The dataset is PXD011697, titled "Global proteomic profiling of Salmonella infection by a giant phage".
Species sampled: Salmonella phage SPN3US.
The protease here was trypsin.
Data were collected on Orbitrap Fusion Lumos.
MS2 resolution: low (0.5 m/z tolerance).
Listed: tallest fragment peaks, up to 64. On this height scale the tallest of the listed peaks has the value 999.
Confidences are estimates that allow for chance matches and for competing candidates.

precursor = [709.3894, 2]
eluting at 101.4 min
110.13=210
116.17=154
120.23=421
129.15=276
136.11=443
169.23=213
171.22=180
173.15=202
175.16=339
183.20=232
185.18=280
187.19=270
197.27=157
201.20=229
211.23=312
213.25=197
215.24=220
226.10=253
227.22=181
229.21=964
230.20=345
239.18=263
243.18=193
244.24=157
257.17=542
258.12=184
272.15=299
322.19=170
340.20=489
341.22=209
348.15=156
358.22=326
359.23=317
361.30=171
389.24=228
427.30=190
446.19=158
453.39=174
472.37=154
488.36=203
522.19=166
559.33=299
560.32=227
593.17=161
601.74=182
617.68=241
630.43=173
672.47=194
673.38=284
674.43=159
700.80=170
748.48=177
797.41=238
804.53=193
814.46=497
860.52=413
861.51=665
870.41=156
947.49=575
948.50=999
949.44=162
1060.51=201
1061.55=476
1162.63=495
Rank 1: [+42.0106]-TLTLSGMLAEAIR
Assignment confidence: probable, 85%
Mods: acetylation on the N-terminus | Chemical formula: C61H108N16O20S | Intensity explained: 28% | Cleavages seen: 8 of 12 | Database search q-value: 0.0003
Assigned peaks:
m/z 116.17: a1
m/z 175.16: y1
m/z 229.21: a2
m/z 239.18: b2-H2O
m/z 257.17: b2
m/z 340.20: b3-H2O
m/z 358.22: b3
m/z 453.39: b4-H2O
m/z 488.36: y4
m/z 559.33: y5
m/z 672.47: y6
m/z 860.52: y8
m/z 947.49: y9
m/z 1060.51: y10